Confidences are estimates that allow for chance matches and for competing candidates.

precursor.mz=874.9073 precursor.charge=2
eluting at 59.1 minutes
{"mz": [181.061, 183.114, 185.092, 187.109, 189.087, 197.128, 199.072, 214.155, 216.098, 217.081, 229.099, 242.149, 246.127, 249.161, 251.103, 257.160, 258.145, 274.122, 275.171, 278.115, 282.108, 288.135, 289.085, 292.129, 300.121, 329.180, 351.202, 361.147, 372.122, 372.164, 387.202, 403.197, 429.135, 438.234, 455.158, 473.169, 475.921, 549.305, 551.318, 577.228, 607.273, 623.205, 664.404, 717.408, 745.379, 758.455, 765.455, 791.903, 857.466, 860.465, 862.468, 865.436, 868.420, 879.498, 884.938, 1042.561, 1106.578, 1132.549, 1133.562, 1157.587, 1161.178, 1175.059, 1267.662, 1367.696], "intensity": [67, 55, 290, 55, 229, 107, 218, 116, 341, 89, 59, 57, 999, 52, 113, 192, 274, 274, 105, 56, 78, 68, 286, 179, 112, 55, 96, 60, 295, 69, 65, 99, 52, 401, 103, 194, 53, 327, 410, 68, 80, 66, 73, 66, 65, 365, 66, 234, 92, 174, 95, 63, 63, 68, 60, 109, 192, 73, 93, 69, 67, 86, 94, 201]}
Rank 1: (+42.01)-MDTTTDYNTILYQK
Confidence in the match: 0.99
Precursor error: +1.5 ppm
Source protein: Uncharacterized protein (LMXM_20_1110, E9AUQ0)
Position in protein: 1-14
Neutral mass: 1747.800 Da
Order not fixed by the main ion series: M1-D2, Q13-K14
Fragment assignments: 275.171 = y(2) | 438.234 = y(3) | 551.318 = y(4) | 664.404 = y(5) | 765.455 = y(6) | 879.498 = y(7) | 1042.561 = y(8) | 1157.587 = y(9) | 289.085 = b(2) | 257.160 = y(2)-H2O | 258.145 = y(2)-NH3 | 862.468 = y(7)-NH3 | 372.122 = b(3)-H2O | 473.169 = b(4)-H2O | 329.180 = internal-NTI

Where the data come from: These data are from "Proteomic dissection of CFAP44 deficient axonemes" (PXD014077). Sample origin: Leishmania mexicana MHOM/GT/2001/U1103. Recorded for this sample: strain: MHOM/GT/2001/U1103 Cas9 T7; material: flagellar skeletons (axonemes) of promastigotes; genotype: parental (Cas9 T7); extract: detergent- and salt-insoluble flagellar skeleton fraction. Proteins were subjected to digestion with trypsin. For these measurements the instrument was Q Exactive and fragmentation was done by HCD.